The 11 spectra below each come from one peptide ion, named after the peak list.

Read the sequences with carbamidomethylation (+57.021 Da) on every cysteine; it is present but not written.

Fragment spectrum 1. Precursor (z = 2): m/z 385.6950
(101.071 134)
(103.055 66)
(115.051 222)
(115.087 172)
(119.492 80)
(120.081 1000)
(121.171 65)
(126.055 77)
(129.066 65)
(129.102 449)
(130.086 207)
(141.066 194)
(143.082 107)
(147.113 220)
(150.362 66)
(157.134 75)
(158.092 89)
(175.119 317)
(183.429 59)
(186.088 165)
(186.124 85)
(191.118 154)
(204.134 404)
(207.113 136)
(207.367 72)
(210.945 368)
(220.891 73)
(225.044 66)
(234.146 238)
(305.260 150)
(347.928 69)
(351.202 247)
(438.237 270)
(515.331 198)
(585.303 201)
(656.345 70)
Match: GGAFSFGK, confident, 99%
PTMs: none; Matched intensity: 58%; Backbone bonds with an ion: 6 of 7
Annotated peaks: int. GA-CO at 101.071, b2 at 115.051, imm. F at 120.081, int. GA at 129.066, y1-H2O at 129.102, y1-NH3 at 130.086, y1 at 147.113, a3 at 158.092, b3 at 186.088, y2-H2O at 186.124, y2 at 204.134, y3 at 351.202, y4 at 438.237, y5 at 585.303, y6 at 656.345

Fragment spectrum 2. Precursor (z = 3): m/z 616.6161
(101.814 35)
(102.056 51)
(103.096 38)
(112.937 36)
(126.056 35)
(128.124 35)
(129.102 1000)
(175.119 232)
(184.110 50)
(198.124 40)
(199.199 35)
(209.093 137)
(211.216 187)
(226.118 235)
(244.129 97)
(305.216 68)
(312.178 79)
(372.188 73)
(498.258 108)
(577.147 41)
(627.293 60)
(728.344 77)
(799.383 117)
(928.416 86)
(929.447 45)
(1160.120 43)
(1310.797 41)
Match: DKQSGEM[Oxidation]KEATEWHR, confident, 99%
PTMs: oxidation on M7; Matched intensity: 37%; Backbone bonds with an ion: 8 of 14
Annotated peaks: imm. E at 102.056, y1 at 175.119, b2-H2O at 226.118, b2 at 244.129, y2 at 312.178, b3 at 372.188, y3 at 498.258, y4 at 627.293, y5 at 728.344, y6 at 799.383

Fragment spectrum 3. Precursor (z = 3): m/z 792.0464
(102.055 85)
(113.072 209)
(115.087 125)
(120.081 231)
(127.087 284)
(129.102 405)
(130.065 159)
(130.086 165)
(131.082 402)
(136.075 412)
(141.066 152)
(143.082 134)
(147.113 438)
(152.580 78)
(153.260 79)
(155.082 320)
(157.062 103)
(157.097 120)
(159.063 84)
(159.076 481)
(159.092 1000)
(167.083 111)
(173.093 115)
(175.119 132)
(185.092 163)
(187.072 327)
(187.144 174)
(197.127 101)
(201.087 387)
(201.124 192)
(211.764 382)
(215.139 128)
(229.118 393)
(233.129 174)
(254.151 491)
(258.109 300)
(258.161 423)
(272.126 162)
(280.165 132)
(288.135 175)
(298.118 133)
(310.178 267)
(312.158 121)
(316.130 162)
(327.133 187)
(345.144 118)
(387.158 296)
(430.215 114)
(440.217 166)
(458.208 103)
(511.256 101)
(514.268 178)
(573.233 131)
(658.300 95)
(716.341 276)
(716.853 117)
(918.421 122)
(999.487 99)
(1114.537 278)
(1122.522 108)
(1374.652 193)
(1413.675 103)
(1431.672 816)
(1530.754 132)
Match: GTIDAAEWVGPYDDEKLGFYK, probable, 90%
PTMs: none; Matched intensity: 74%; Backbone bonds with an ion: 9 of 20
Annotated peaks: imm. E at 102.055, int. AA-CO at 115.087, imm. F at 120.081, int. GP-CO at 127.087, y1-H2O at 129.102, y1-NH3 at 130.086, a2 at 131.082, imm. Y at 136.075, b2-H2O at 141.066, int. AA at 143.082, y1 at 147.113, int. GP at 155.082, int. VG at 157.097, b2 at 159.076, imm. W at 159.092, int. AE-CO at 173.093, int. DA at 187.072, int. TI-CO at 187.144, int. TI-H2O at 197.127, int. AE at 201.087, int. ID-CO at 201.124, int. TI at 215.139, int. ID at 229.118, b3-H2O at 254.151, int. DAA at 258.109, int. AAE at 272.126, int. EW-CO at 288.135, int. EW-H2O at 298.118, y2 at 310.178, int. EW at 316.130, b5-H2O at 440.217, b6-H2O at 511.256, y4 at 514.268, b7 at 658.300, y12 2+ at 716.341, y9 at 1114.537, y11 at 1374.652, y12-H2O at 1413.675, y12 at 1431.672, y13 at 1530.754

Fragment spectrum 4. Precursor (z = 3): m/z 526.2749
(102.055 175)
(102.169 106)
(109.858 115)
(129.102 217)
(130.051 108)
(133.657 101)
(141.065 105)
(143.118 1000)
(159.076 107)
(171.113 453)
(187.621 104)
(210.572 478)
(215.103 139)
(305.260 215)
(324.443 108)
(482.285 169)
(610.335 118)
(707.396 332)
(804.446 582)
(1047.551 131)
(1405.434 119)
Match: GLVDTGTEPPGAAHVR, probable, 90%
PTMs: none; Matched intensity: 61%; Backbone bonds with an ion: 4 of 15
Annotated peaks: imm. E at 102.055, int. TG-H2O at 141.065, a2 at 143.118, int. TG at 159.076, b2 at 171.113, int. VD at 215.103, y4 at 482.285, y7 at 707.396, y8 at 804.446

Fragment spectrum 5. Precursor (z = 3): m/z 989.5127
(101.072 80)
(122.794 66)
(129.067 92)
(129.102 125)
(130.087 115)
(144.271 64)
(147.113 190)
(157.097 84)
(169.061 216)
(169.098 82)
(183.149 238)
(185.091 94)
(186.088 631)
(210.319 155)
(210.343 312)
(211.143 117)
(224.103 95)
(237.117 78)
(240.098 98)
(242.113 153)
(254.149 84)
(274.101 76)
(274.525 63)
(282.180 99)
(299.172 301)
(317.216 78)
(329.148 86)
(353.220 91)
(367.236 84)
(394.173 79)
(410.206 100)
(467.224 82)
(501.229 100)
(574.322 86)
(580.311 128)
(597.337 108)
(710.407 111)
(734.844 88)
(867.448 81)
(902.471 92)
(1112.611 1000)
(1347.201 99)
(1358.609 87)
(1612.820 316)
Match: GQLQGLIDSAVSNAPSGSTAPLAAWQEAVK, probable, 90%
PTMs: none; Matched intensity: 75%; Backbone bonds with an ion: 9 of 29
Annotated peaks: imm. Q at 101.072, y1-H2O at 129.102, y1-NH3 at 130.087, y1 at 147.113, int. PS-CO at 157.097, b2-NH3 at 169.061, int. AP at 169.098, int. PL-CO at 183.149, int. PS at 185.091, b2 at 186.088, int. PL at 211.143, int. PSG-H2O at 224.103, int. PSG at 242.113, int. DSA at 274.101, int. APL at 282.180, b3 at 299.172, y3 at 317.216, int. QEA at 329.148, int. APLA at 353.220, b4-NH3 at 410.206, b5-NH3 at 467.224, int. PSGSTA at 501.229, y5 at 574.322, b6-NH3 at 580.311, b6 at 597.337, y8 at 902.471, y10 at 1112.611, y16 at 1612.820

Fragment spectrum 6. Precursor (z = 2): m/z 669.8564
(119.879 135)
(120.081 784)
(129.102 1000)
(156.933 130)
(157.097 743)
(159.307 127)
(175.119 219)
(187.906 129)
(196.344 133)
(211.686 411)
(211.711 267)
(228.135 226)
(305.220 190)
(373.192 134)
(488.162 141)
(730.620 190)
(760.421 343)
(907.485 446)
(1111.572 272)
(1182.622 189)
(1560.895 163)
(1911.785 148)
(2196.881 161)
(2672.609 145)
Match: GVAGFFTEELLR, probable, 90%
PTMs: none; Matched intensity: 62%; Backbone bonds with an ion: 5 of 11
Annotated peaks: imm. F at 120.081, a2 at 129.102, b2 at 157.097, y1 at 175.119, b3 at 228.135, y6 at 760.421, y7 at 907.485, y9 at 1111.572, y10 at 1182.622

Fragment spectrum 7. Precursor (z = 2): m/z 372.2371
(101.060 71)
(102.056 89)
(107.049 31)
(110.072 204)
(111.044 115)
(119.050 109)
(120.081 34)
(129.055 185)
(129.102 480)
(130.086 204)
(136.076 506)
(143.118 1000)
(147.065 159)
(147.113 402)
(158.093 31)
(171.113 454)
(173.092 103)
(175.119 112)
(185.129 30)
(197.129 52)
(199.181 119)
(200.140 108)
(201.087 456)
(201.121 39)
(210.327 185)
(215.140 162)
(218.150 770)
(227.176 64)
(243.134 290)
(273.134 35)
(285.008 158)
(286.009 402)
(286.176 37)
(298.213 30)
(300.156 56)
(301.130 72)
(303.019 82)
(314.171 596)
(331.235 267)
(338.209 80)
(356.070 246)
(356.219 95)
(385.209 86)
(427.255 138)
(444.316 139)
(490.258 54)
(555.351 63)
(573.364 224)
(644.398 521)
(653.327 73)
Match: VAELIAK, confident, 99%
PTMs: none; Matched intensity: 70%; Backbone bonds with an ion: 6 of 6
Annotated peaks: imm. E at 102.056, y1-H2O at 129.102, y1-NH3 at 130.086, a2 at 143.118, y1 at 147.113, b2 at 171.113, int. AE-CO at 173.092, int. IA at 185.129, int. LI-CO at 199.181, y2-H2O at 200.140, int. AE at 201.087, y2-NH3 at 201.121, int. EL-CO at 215.140, y2 at 218.150, int. LI at 227.176, int. EL at 243.134, int. LIA at 298.213, b3 at 300.156, int. AEL at 314.171, y3 at 331.235, int. ELI-H2O at 338.209, int. ELI at 356.219, int. AELI at 427.255, y4 at 444.316, y5-H2O at 555.351, y5 at 573.364, y6 at 644.398

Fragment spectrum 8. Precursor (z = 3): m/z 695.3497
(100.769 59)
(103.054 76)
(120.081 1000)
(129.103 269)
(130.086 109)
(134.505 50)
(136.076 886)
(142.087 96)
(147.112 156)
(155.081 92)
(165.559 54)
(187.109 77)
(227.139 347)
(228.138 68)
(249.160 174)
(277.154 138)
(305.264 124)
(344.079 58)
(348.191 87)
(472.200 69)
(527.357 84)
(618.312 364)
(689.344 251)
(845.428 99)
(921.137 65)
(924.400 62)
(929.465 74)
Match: LYAINPEAGYFGVAPGTSEK, probable, 90%
PTMs: none; Matched intensity: 76%; Backbone bonds with an ion: 7 of 19
Annotated peaks: imm. F at 120.081, y1-H2O at 129.103, y1-NH3 at 130.086, imm. Y at 136.076, y1 at 147.112, int. PG at 155.081, a2 at 249.160, b2 at 277.154, b3 at 348.191, int. PGTSE at 472.200, y6 at 618.312, y7 at 689.344, y9 at 845.428, b9 at 929.465

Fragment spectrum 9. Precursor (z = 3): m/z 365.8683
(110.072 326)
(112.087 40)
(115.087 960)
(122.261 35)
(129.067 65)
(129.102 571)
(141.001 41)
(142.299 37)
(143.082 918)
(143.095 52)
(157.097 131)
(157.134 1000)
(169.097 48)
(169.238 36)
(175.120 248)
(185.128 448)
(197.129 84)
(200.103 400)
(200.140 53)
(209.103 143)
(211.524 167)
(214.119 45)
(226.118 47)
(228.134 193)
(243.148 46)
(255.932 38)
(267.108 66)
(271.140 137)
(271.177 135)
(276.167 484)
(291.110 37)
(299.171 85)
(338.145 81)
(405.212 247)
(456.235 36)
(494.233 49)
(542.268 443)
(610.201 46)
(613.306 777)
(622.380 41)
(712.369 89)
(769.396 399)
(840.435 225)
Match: LAAAGVAHETR, confident, 99%
PTMs: none; Matched intensity: 90%; Backbone bonds with an ion: 9 of 10
Annotated peaks: imm. H at 110.072, imm. R-NH3 at 112.087, int. AA-CO at 115.087, int. AG at 129.067, int. GV-CO at 129.102, int. AA at 143.082, int. GV at 157.097, a2 at 157.134, y1 at 175.120, b2 at 185.128, int. AAG at 200.103, int. AH at 209.103, int. AAA at 214.119, int. AGV at 228.134, int. HE at 267.108, int. AAAG at 271.140, y2 at 276.167, int. AAGV at 299.171, int. AHE at 338.145, y3 at 405.212, y9 2+ at 456.235, y4 at 542.268, y5 at 613.306, y6 at 712.369, y7 at 769.396, y8 at 840.435

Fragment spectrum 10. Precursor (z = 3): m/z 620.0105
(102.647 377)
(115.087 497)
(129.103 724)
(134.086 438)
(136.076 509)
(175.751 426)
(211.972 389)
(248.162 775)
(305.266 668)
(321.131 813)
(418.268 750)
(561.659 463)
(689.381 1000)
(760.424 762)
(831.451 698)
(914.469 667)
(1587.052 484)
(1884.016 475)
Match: [Acetyl]-TKTELIDAIAAGVDGLTK, probable, 85%
PTMs: acetylation on the N-terminus; Matched intensity: 49%; Backbone bonds with an ion: 6 of 17
Annotated peaks: y1-H2O at 129.103, y2 at 248.162, y4 at 418.268, y7 at 689.381, y8 at 760.424, y9 at 831.451, b8 at 914.469

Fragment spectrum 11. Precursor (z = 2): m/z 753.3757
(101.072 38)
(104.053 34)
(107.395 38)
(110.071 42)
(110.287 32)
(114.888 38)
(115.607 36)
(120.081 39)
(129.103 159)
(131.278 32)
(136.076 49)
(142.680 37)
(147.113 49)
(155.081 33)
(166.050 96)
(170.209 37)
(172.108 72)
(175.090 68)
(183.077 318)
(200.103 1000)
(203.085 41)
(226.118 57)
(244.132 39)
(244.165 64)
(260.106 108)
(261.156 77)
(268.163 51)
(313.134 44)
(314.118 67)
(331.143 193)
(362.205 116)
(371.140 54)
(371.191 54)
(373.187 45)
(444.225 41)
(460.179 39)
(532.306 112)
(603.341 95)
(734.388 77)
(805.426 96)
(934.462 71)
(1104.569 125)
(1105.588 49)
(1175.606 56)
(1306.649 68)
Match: AQMAGLEAMAGLTNK, confident, 99%
PTMs: none; Matched intensity: 79%; Backbone bonds with an ion: 11 of 14
Annotated peaks: imm. Q at 101.072, imm. M at 104.053, y1-H2O at 129.103, y1 at 147.113, a2 at 172.108, int. MA-CO at 175.090, b2-NH3 at 183.077, b2 at 200.103, int. MA at 203.085, y2-NH3 at 244.132, int. QM at 260.106, y2 at 261.156, b3-H2O at 313.134, b3-NH3 at 314.118, b3 at 331.143, y3 at 362.205, int. AGLE at 371.191, int. MAGL at 373.187, y5 at 532.306, y6 at 603.341, y7 at 734.388, y8 at 805.426, y9 at 934.462, y11 at 1104.569, y12 at 1175.606, y13 at 1306.649

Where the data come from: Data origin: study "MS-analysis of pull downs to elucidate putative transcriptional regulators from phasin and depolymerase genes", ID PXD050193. Sample organism: Cupriavidus necator H16. Promoter pull-down assays with crude protein extracts of a Ralstonia eutropha (Cupriavidus necator) H16-derived PHA copolymer-producing strain were used to find putative transcriptional regulators of the phasin gene phaP1 and the depolymerase genes phaZ3 and phaZ5. Extracts came from the growth phase (24 h, basal PHA) and the PHA-accumulation phase (72 h) on canola oil. The peptides result from digestion with trypsin. MS instrument: Q Exactive HF. Fragments with a clear isotope pattern were recalculated as singly charged ions.